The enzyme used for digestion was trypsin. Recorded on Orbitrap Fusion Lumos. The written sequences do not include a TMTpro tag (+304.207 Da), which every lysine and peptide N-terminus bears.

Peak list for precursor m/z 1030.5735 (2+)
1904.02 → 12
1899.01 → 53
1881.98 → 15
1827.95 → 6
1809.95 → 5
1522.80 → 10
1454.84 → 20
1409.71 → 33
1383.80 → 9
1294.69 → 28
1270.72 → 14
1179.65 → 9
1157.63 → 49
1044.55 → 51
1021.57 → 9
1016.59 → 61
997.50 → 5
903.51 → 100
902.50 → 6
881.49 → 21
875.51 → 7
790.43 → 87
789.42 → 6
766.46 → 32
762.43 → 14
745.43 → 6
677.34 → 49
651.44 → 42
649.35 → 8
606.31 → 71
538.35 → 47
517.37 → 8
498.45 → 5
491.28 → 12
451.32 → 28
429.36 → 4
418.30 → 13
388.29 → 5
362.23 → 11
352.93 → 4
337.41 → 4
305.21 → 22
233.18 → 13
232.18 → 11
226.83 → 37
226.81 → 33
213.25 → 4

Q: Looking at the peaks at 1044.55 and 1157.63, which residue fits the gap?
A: A residue mass of 113.08, that of leucine or isoleucine (L/I), matches the observed gap of 113.08.

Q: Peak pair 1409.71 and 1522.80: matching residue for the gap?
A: The residue mass of leucine or isoleucine (L/I) is 113.08, which matches the gap of 113.09.

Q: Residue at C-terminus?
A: The residue is lysine (K).

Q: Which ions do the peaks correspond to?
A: {"305.21": "intact tag", "362.23": "b1", "451.32": "y1", "491.28": "b2", "538.35": "y2", "606.31": "b3", "649.35": "a4", "651.44": "y3", "677.34": "b4", "762.43": "a5", "766.46": "y4", "790.43": "b5", "875.51": "a6", "881.49": "y5", "903.51": "b6", "1016.59": "b7", "1021.57": "precursor-H2O++", "1044.55": "y6", "1157.63": "y7", "1179.65": "b8", "1270.72": "y8", "1294.69": "b9", "1383.80": "y9", "1409.71": "b10", "1454.84": "y10", "1522.80": "b11"}

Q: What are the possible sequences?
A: GEDALIIYDDLSK
Est. probability: 99%

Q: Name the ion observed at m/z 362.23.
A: At m/z 362.23: b1, corresponding to the first residue (G), charge 1+.